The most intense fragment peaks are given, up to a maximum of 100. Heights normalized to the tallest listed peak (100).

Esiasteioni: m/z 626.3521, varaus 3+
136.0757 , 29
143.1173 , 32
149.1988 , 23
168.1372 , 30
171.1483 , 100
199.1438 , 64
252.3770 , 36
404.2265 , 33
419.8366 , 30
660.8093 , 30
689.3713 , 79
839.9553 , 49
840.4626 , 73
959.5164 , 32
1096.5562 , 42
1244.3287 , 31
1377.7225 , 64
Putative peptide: VVSTLPIAHQD(+57.02)WLRGK
Match confidence: doubtful, 30%
Next best: VVSTLPIAH(+57.02)QDWLRGK, doubtful, 5%
The peaks do not settle the modification site.
What each peak is for the first candidate:
m/z 171.1483: a2
m/z 199.1438: b2
m/z 689.3713: y11 2+
m/z 839.9553: y14 2+
m/z 840.4626: y14 2+ M+1
m/z 959.5164: y7
m/z 1096.5562: y8
m/z 1377.7225: y11

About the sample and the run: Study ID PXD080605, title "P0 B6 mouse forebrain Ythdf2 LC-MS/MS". The study identifies proteins that interact with the m6A reader Ythdf2 in newborn (P0) mouse forebrain, and asks how m6A loss changes these interactions. Forebrain lysates from Mettl14 Nestin-Cre conditional knockout and wild-type mice were immunoprecipitated with an anti-Ythdf2 antibody or with control IgG, and the bound proteins were analysed by LC-MS/MS. Sample details: organism: Mus musculus; strain: C57BL/6; material: forebrain; time: postnatal day 0; genotype: wild type; treatment: IgG control pull-down; extract: co-immunoprecipitation, in-gel digest. The peptides come from proteins digested with trypsin. Mass spectrometer Q Exactive Plus, fragmentation HCD.